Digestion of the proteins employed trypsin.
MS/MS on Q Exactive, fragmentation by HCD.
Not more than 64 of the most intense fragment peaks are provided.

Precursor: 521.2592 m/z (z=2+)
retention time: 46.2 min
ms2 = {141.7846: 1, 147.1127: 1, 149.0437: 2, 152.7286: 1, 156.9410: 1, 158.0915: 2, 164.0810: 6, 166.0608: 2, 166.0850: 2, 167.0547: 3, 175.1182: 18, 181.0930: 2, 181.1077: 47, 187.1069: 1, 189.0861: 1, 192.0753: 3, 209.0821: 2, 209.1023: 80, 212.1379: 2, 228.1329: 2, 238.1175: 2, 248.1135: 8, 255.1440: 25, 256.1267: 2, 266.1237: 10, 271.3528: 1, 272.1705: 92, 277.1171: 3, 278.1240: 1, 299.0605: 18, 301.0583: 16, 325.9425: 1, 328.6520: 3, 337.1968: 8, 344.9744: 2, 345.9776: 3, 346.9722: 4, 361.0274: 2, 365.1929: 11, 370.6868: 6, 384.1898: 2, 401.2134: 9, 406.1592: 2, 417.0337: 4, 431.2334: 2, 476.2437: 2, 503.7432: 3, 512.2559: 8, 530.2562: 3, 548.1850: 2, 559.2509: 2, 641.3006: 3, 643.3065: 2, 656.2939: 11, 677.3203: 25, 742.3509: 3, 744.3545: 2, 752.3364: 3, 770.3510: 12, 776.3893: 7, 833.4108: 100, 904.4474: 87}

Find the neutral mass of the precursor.
In daltons, 1040.504, from (m/z − 1.00728) × 2.

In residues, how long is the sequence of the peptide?
9 residues long.

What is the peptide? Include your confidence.
HAGVFEEPR (almost certain)

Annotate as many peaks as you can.
y7 833.4108, y2 272.1705, y8 904.4474, b2 209.1023, a2 181.1077, y5 677.3203, y2-NH3 255.1440, y1 175.1182, b4 365.1929, b3 266.1237, y3 401.2134, b5 512.2559, a4 337.1968, b3-H2O 248.1135, y6 776.3893, b6 641.3006, y4 530.2562, FE internal 277.1171, b7-H2O 752.3364, y1-NH3 158.0915, y3-NH3 384.1898, FEE internal 406.1592, AGV internal 228.1329